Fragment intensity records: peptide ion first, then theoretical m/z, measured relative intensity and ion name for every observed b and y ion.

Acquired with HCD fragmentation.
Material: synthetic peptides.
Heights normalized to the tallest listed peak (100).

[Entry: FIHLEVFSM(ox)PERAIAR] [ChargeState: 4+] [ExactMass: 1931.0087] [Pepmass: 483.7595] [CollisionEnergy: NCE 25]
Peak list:
- (175.119,1) "y1"
- (271.496,3) "y7^3+"
- (320.508,1) "y8^3+"
- (320.676,7) "b5^2+"
- (349.519,6) "y9^3+"
- (370.211,4) "b6^2+"
- (398.219,8) "b3"
- (398.541,16) "y10^3+"
- (406.741,54) "y7^2+"
- (431.564,1) "y11^3+"
- (443.745,1) "b7^2+"
- (480.258,17) "y8^2+"
- (511.303,3) "b4"
- (523.774,100) "y9^2+"
- (557.959,6) "y14^3+"
- (595.654,8) "y15^3+"
- (597.308,59) "y10^2+"
- (640.345,34) "b5"
- (646.843,12) "y11^2+"
- (739.414,36) "b6"
- (767.906,3) "y13^2+"
- (787.395,2) "b13^2+"
- (886.482,5) "b7"
- (973.514,1) "b8"

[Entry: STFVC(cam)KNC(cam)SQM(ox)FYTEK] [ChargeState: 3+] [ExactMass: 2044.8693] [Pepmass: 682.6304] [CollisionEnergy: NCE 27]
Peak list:
- (147.113,18) "y1"
- (189.087,37) "b2"
- (276.155,8) "y2"
- (336.155,18) "b3"
- (377.203,19) "y3"
- (435.224,10) "b4"
- (481.718,3) "y7^2+"
- (540.266,12) "y4"
- (605.249,4) "y9^2+"
- (662.271,4) "y10^2+"
- (687.335,19) "y5"
- (726.318,19) "y11^2+"
- (806.334,100) "y12^2+"
- (834.370,19) "y6"
- (837.392,3) "b7"
- (855.868,74) "y13^2+"
- (929.402,73) "y14^2+"
- (962.429,8) "y7"
- (1049.461,9) "y8"
- (1209.491,6) "y9"
- (1323.534,9) "y10"

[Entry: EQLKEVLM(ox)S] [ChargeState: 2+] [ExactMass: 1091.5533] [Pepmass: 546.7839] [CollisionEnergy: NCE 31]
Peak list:
- (106.050,14) "y1"
- (253.085,100) "y2"
- (258.108,37) "b2"
- (364.203,2) "b6^2+"
- (366.169,22) "y3"
- (371.193,8) "b3"
- (420.745,6) "b7^2+"
- (465.238,3) "y4"
- (482.263,2) "y8^2+"
- (494.263,3) "b8^2+"
- (499.287,4) "b4"
- (628.330,12) "b5"
- (722.375,22) "y6"
- (727.398,27) "b6"
- (835.459,33) "y7"
- (840.483,32) "b7"
- (987.518,1) "b8"

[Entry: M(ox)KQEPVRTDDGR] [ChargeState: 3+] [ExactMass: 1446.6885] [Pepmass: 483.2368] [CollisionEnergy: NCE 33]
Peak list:
- (175.119,4) "y1"
- (232.140,50) "y2"
- (276.138,9) "b2"
- (347.167,13) "y3"
- (360.175,2) "y6^2+"
- (404.196,3) "b3"
- (458.236,43) "y8^2+"
- (522.757,34) "y9^2+"
- (533.239,3) "b4"
- (563.242,5) "y5"
- (586.786,100) "y10^2+"
- (608.785,9) "b10^2+"
- (637.296,2) "b11^2+"
- (650.834,17) "y11^2+"

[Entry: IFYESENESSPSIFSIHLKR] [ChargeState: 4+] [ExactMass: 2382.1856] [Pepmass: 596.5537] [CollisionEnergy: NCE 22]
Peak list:
- (175.119,1) "y1"
- (261.160,20) "b2"
- (399.908,39) "y10^3+"
- (424.223,4) "b3"
- (428.919,8) "y11^3+"
- (450.774,3) "y7^2+"
- (457.930,2) "y12^3+"
- (500.944,1) "y13^3+"
- (507.316,1) "y8^2+"
- (538.958,5) "y14^3+"
- (550.832,4) "y9^2+"
- (553.266,12) "b4"
- (553.357,1) "y4"
- (599.359,100) "y10^2+"
- (610.983,2) "y16^3+"
- (640.298,3) "b5"
- (642.875,36) "y11^2+"
- (686.391,65) "y12^2+"
- (708.352,12) "y18^3+"
- (750.912,11) "y13^2+"
- (753.473,1) "y6"
- (757.374,3) "y19^3+"
- (769.340,7) "b6"
- (807.934,10) "y14^2+"
- (883.383,8) "b7"
- (900.541,1) "y7"
- (915.971,6) "y16^2+"
- (980.492,1) "y17^2+"
- (1012.426,5) "b8"
- (1099.458,1) "b9"
- (1186.490,1) "b10"

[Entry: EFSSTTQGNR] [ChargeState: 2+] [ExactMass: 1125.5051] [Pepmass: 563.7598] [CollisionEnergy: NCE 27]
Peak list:
- (175.119,19) "y1"
- (277.118,30) "b2"
- (346.183,54) "y3"
- (425.704,10) "y8^2+"
- (474.242,42) "y4"
- (575.290,71) "y5"
- (676.337,88) "y6"
- (763.369,36) "y7"
- (850.401,100) "y8"

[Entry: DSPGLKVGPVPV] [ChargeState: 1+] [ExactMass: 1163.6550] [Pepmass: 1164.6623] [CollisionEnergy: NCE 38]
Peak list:
- (203.066,7) "b2"
- (215.139,78) "y2"
- (300.119,3) "b3"
- (357.140,100) "b4"
- (470.225,37) "b5"
- (598.320,6) "b6"
- (695.445,9) "y7"
- (697.388,33) "b7"
- (754.409,14) "b8"
- (851.462,2) "b9"

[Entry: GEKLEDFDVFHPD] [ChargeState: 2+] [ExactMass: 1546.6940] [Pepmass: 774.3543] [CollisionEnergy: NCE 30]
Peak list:
- (187.071,5) "b2"
- (231.098,100) "y2"
- (315.166,10) "b3"
- (368.156,23) "y3"
- (428.250,33) "b4"
- (515.225,9) "y4"
- (557.293,15) "b5"
- (614.293,10) "y5"
- (659.309,12) "b11^2+"
- (672.320,9) "b6"
- (681.322,25) "y11^2+"
- (729.320,7) "y6"
- (745.844,13) "y12^2+"
- (819.388,5) "b7"
- (876.389,13) "y7"
- (934.415,7) "b8"
- (991.416,19) "y8"
- (1033.484,7) "b9"
- (1120.458,30) "y9"
- (1180.552,15) "b10"
- (1233.542,24) "y10"
- (1317.611,21) "b11"

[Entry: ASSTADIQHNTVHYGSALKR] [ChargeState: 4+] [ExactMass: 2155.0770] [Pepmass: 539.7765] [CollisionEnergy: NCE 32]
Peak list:
- (159.076,51) "b2"
- (175.119,29) "y1"
- (397.730,12) "y7^2+"
- (461.581,5) "y12^3+"
- (466.259,36) "y8^2+"
- (528.246,7) "b15^3+"
- (541.962,16) "y14^3+"
- (580.304,50) "y15^3+"
- (603.983,72) "y16^3+"
- (613.294,11) "b12^2+"
- (623.339,29) "y11^2+"
- (631.389,38) "y6"
- (637.666,47) "y17^3+"
- (646.304,11) "b7"
- (661.329,16) "b19^3+"
- (666.677,100) "y18^3+"
- (691.868,39) "y12^2+"
- (695.687,42) "y19^3+"
- (755.897,20) "y13^2+"
- (794.452,38) "y7"
- (812.439,13) "y14^2+"
- (869.953,21) "y15^2+"
- (905.471,18) "y16^2+"
- (931.511,12) "y8"

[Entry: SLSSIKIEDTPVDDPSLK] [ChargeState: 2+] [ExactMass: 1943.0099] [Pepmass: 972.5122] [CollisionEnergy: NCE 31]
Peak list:
- (147.113,8) "y1"
- (201.123,18) "b2"
- (260.197,10) "y2"
- (288.155,6) "b3"
- (347.229,6) "y3"
- (375.187,8) "b4"
- (444.282,100) "y4"
- (486.256,3) "y9^2+"
- (488.271,6) "b5"
- (559.309,16) "y5"
- (616.366,3) "b6"
- (674.336,8) "y6"
- (728.880,9) "y13^2+"
- (729.451,17) "b7"
- (773.404,3) "y7"
- (785.422,3) "y14^2+"
- (828.938,2) "y15^2+"
- (858.493,8) "b8"
- (870.457,24) "y8"
- (872.454,5) "y16^2+"
- (899.459,1) "b17^2+"
- (971.504,18) "y9"
- (973.520,10) "b9"
- (1074.568,8) "b10"
- (1086.531,11) "y10"
- (1215.574,22) "y11"
- (1270.689,2) "b12"
- (1328.658,26) "y12"
- (1385.716,4) "b13"
- (1456.753,15) "y13"
- (1500.743,14) "b14"
- (1569.837,1) "y14"
- (1656.869,1) "y15"
- (1743.901,1) "y16"

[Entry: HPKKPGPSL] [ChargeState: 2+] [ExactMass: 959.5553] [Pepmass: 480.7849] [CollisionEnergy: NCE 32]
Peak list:
- (110.071,100) "Imm-H"
- (235.119,21) "b2"
- (316.187,9) "y3"
- (363.214,2) "b3"
- (373.208,4) "y4"
- (412.255,56) "y8^2+"
- (415.238,7) "b8^2+"
- (470.261,61) "y5"
- (598.356,15) "y6"
- (726.451,17) "y7"
- (823.504,66) "y8"

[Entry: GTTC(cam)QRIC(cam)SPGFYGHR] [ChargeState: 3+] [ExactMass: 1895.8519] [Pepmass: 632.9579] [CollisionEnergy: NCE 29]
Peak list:
- (159.076,19) "b2"
- (175.119,22) "y1"
- (266.635,9) "y4^2+"
- (369.199,11) "y3"
- (417.206,71) "y7^2+"
- (460.722,7) "y8^2+"
- (532.263,40) "y4"
- (675.330,22) "y11^2+"
- (679.331,10) "y5"
- (704.314,10) "b6"
- (736.353,29) "y6"
- (739.359,47) "y12^2+"
- (819.375,95) "y13^2+"
- (833.405,86) "y7"
- (869.899,100) "y14^2+"
- (920.422,38) "y15^2+"
- (920.437,38) "y8"
- (1064.461,19) "b9"
- (1080.468,8) "y9"

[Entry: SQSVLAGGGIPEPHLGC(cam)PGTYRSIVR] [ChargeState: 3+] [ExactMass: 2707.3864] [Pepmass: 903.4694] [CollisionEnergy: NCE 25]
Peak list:
- (175.119,11) "y1"
- (216.098,37) "b2"
- (303.130,21) "b3"
- (402.198,18) "b4"
- (515.282,12) "b5"
- (524.799,3) "y9^2+"
- (586.320,13) "b6"
- (633.325,10) "y11^2+"
- (643.341,3) "b7"
- (689.867,3) "y12^2+"
- (700.362,2) "b8"
- (757.384,6) "b9"
- (806.922,44) "y14^2+"
- (870.468,9) "b10"
- (919.970,90) "y16^2+"
- (976.512,6) "y17^2+"
- (1005.023,11) "y18^2+"
- (1033.534,26) "y19^2+"
- (1062.044,100) "y20^2+"
- (1097.563,89) "y21^2+"
- (1154.105,55) "y22^2+"
- (1203.639,6) "y23^2+"
- (1247.155,17) "y24^2+"